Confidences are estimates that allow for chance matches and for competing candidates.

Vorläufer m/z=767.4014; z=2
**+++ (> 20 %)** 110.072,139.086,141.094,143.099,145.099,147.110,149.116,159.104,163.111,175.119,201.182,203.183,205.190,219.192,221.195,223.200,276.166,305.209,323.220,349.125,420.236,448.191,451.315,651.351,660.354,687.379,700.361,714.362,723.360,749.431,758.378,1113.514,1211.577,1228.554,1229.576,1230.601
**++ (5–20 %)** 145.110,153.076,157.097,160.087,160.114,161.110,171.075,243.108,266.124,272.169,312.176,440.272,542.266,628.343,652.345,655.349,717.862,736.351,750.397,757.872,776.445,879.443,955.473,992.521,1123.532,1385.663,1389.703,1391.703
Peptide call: (+304.21)-VDSC(+57.02)LLHETR
Assignment confidence: probable
Formula: C57[13C]7H108N19[15N]O21S
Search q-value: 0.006
Residues the ladder does not order: V1-L5, H7-E8
Fragment matches:
- immonium H, 110.072
- y1, 175.119
- y2, 276.166
- cleaved tag, 305.209
- y4, 542.266
- y5, 655.349
- b5, 879.443
- b6, 992.521
- y9-NH3, 1113.514

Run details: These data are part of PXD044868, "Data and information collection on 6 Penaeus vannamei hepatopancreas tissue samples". The biological material was derived from Penaeus vannamei. Conditions of this sample: material: hepatopancreas; treatment: white spot syndrome virus infection; time: 12 h post infection. Digestion: trypsin. Acquired on Q Exactive HF.